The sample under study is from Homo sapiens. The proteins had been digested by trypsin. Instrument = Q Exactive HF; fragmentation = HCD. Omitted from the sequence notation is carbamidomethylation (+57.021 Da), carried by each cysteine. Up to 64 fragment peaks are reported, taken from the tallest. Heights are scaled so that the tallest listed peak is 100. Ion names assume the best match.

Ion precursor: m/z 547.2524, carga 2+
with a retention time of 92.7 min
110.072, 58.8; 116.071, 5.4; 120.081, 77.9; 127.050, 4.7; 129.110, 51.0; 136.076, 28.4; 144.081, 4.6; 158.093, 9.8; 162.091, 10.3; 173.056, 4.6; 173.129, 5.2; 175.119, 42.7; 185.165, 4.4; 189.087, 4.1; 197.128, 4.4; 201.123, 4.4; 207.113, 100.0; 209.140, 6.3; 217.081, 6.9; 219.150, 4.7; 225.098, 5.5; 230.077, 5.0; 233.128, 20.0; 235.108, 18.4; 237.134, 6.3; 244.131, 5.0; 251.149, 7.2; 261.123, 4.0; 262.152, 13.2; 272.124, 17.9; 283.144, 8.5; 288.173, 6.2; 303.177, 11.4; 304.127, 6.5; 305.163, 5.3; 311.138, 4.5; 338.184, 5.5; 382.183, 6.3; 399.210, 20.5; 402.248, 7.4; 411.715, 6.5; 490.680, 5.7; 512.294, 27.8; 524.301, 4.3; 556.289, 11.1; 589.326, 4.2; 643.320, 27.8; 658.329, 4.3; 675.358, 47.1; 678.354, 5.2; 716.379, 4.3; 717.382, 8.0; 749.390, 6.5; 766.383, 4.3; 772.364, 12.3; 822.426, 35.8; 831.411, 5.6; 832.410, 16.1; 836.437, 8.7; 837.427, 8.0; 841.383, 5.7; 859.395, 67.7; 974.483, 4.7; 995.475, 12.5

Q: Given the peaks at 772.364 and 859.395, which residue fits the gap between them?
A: For a gap of 87.031, the match is serine (S), with residue mass 87.032.

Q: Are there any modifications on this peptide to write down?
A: No modifications to list.

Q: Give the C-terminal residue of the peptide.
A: Arginine, i.e. R.

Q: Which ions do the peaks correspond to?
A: 120.081 is imm F; 158.093 is y1-NH3; 175.119 is y1; 207.113 is a2; 235.108 is b2; 304.127 is b3-H2O; 305.163 is y2-NH3; 556.289 is y4; 643.320 is y5; 772.364 is y6; 841.383 is y7-H2O; 859.395 is y7

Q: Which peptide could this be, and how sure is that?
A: {"SFSESSFFR": "confident, 99%"}

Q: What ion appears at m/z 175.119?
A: Ion y1 is the peak at m/z 175.119: the last residue (R), charge 1+.

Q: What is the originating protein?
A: Synapsin-2 (SYN2, Q92777), residues 548 to 556.

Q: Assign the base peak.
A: It is a2 at m/z 207.113: the first 2 residues (SF), charge 1+, minus CO.

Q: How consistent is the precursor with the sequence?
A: Theoretical m/z 547.2511; mass error +2.4 ppm.